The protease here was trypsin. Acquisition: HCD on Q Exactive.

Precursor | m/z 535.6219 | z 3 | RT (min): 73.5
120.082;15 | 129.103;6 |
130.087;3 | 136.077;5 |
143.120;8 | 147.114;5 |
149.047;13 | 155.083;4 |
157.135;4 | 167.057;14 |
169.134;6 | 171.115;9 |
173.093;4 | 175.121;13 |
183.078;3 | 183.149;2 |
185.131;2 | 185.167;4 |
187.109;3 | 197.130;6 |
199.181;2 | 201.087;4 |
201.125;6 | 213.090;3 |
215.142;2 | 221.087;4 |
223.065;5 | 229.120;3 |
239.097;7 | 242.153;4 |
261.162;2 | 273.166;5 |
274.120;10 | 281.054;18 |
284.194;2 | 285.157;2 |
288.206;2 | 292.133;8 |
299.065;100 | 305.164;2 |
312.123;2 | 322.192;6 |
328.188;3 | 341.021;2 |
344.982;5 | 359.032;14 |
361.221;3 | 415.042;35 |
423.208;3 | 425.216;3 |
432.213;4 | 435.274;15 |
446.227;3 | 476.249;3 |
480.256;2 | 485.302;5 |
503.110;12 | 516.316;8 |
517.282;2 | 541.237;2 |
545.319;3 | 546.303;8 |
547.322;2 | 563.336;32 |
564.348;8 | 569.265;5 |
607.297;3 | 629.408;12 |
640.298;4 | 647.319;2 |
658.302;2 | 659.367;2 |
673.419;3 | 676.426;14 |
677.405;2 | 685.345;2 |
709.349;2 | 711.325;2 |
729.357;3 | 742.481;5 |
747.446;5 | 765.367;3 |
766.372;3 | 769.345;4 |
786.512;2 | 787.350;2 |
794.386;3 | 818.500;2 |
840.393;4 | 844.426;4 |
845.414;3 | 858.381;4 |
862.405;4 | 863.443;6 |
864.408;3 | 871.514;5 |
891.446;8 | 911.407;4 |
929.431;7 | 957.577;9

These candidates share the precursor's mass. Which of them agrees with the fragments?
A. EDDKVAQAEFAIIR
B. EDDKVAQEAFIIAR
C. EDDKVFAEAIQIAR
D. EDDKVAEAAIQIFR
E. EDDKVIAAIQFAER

The answer is D.

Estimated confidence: 99%
Interpreted peaks: {"563.336": "y4", "120.082": "immonium F", "435.274": "y3", "676.426": "y5", "175.121": "y1", "546.303": "y4-NH3", "929.431": "b9", "322.192": "y2", "747.446": "y6", "569.265": "b5-H2O", "640.298": "b6-H2O", "911.407": "b9-H2O", "769.345": "b7-H2O", "840.393": "b8-H2O", "858.381": "b8", "658.302": "b6", "787.350": "b7", "818.500": "y7", "305.164": "y2-NH3"}